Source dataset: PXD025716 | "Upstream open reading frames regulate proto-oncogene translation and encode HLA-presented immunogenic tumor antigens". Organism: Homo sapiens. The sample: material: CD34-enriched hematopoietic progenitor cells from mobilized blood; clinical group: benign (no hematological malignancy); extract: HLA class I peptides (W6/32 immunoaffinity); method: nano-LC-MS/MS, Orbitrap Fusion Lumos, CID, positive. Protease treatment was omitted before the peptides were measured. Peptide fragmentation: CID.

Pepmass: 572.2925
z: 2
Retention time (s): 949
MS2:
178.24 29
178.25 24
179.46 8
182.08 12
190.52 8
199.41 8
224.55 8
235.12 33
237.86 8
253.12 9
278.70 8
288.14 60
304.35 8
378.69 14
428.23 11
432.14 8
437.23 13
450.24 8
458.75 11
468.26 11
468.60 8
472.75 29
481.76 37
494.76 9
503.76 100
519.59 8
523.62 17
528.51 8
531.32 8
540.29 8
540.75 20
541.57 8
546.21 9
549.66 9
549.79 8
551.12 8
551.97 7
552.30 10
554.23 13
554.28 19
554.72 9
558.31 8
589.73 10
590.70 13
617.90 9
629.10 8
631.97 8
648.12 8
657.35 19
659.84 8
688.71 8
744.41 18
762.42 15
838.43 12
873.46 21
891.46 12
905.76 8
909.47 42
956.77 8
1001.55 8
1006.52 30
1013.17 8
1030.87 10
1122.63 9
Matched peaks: 503.76 [y9^2], 288.14 [b3-H2O], 909.47 [y8], 481.76 [b9^2], 235.12 [b2], 1006.52 [y9], 472.75 [b9-H2O^2], 873.46 [b8-H2O], 744.41 [b7-H2O], 762.42 [b7], 437.23 [b8-H2O^2], 891.46 [b8], 182.08 [y1], 838.43 [y7], 494.76 [y9-H2O^2], 253.12 [y2]
Sequences that fit:
1. HPAKQTVEAY, probability 0.99
Mods: none | Chemical formula: C51H78N14O16 | Calculated monoisotopic mass: 1142.5720 Da | Precursor mass error: -1.4 ppm | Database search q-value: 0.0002 | Source protein: Microtubule-actin cross-linking factor 1, isoforms 1/2/3/4/5 (MACF1, Q9UPN3) | Taxon: Homo sapiens | Measured neutral mass: 1142.570 Da